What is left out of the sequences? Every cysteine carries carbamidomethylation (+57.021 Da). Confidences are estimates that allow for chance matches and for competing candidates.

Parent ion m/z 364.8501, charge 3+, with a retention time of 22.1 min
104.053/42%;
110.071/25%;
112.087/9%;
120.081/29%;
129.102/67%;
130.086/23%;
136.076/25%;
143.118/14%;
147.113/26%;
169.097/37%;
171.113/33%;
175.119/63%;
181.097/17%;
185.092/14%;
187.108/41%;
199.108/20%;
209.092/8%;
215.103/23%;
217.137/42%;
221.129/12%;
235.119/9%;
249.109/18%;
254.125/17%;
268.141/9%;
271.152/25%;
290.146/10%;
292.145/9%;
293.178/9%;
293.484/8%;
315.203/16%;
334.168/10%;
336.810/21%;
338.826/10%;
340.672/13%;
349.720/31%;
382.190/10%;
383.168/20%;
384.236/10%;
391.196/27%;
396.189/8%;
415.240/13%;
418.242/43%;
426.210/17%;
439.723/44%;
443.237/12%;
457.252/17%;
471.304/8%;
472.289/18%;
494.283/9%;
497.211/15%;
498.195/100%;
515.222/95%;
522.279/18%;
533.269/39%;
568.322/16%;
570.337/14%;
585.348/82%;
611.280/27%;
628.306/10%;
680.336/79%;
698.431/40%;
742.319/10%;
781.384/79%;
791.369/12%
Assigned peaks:
- 175.119: y(1) +R
- 290.146: y(2) +D
- 418.242: y(3) +K
- 533.269: y(4) +D
- 680.336: y(5) +F
- 340.672: y(5)++
- 781.384: y(6) +T
- 391.196: y(6)++
- 439.723: y(7)++ +P
- 293.484: y(7)+++
- 215.103: b(2) +VD
- 382.190: y(6)-H2O++
- 187.108: a(2)
- 112.087: imm R-NH3
- 120.081: imm F
Call: VDPTFDKDR - 99%
Monoisotopic mass: 1091.5247 Da; Residues whose order the peaks leave open: V1-D2
Apparently also in the isolation window: QRDDIMINRPAK, 4+, precursor 364.95. Ions: y(1) 147.113, y(3) 315.203, y(4) 471.304, b(4) 515.222, y(5) 585.348, b(5) 628.306, y(6) 698.431

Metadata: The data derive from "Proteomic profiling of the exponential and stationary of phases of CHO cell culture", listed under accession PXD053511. The sample comes from Cricetulus griseus. Experimental condition: strain: CHO-K1GS (non-antibody producing); material: cell pellet; medium: CD FortiCHO with 4 mM L-glutamine; treatment: cycloheximide before harvest; dose: 100 µg/ml for 5 min; time: 96 h (exponential phase). Protease: trypsin. Setup: Orbitrap Eclipse, HCD.